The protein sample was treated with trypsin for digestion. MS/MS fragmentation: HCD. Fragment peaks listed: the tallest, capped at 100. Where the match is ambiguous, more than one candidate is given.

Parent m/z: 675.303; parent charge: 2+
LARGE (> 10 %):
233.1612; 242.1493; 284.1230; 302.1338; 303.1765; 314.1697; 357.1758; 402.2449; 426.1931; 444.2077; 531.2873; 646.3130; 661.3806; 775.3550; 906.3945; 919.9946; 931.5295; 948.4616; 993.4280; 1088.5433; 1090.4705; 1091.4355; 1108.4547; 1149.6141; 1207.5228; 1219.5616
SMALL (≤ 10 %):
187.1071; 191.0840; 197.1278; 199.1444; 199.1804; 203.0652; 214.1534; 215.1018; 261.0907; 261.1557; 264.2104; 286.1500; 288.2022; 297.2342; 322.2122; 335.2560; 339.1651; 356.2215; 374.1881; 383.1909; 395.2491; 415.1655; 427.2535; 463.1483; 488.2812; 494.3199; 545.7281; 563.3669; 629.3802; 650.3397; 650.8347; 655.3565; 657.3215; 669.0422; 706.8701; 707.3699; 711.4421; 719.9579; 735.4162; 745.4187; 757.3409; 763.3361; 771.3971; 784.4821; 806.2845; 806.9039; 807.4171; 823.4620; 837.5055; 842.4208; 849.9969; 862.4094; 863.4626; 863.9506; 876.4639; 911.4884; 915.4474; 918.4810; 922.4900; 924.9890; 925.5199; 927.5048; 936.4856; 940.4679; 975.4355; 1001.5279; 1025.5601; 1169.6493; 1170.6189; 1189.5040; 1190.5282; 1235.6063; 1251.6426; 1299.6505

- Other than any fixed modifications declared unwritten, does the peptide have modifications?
  Yes, it carries carbamylation on the N-terminus.

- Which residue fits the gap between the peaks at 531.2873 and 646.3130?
  Here the gap is 115.0257, a match for aspartate (D) with its residue mass of 115.0269.

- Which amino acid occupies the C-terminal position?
  It is arginine (R).

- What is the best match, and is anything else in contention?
  [Carbamyl]-VVDSMEDEVQR
Estimated probability: 0.99

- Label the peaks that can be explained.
  y9 1108.4547; y6 775.3550; y8 993.4280; y10 1207.5228; y7 906.3945; y5 646.3130; b2 242.1493; y4 531.2873; b4-H2O 426.1931; y2 303.1765; b3 357.1758; internal VDS 302.1338; y3 402.2449; internal VDS-H2O 284.1230; b4 444.2077; y9-NH3 1091.4355; internal VD 215.1018; y10-H2O 1189.5040; y6-H2O 757.3409; internal VD-CO 187.1071; internal DS 203.0652; a2 214.1534; y2-NH3 286.1500; b3-H2O 339.1651; internal DSME 463.1483; y9-H2O++ 545.7281; internal ME 261.0907